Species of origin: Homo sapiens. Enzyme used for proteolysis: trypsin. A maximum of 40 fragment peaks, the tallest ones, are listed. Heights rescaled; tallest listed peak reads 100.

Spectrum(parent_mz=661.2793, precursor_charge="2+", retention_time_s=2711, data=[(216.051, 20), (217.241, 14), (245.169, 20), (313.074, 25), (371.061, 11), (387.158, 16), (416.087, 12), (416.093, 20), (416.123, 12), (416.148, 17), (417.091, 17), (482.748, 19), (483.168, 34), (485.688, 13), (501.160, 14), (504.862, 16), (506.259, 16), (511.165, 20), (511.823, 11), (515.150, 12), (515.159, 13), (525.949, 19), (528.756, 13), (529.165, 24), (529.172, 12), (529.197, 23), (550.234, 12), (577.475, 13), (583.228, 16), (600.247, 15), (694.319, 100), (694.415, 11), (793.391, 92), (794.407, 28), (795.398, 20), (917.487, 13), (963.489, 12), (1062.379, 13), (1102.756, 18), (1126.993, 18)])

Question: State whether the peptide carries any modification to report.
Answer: Yes, it bears phosphorylation on Y1.

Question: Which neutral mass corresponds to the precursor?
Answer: Mass (neutral) 1320.544 Da, computed as (m/z − 1.00728) × 2.

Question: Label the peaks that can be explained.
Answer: y4 (506.259), y6 (694.319), y7 (793.391), y9 (963.489), b3 (416.087), b4 (529.172), b4-H2O (511.165)

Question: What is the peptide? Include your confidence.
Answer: Y(+79.97)DGLVGMFDPK - secure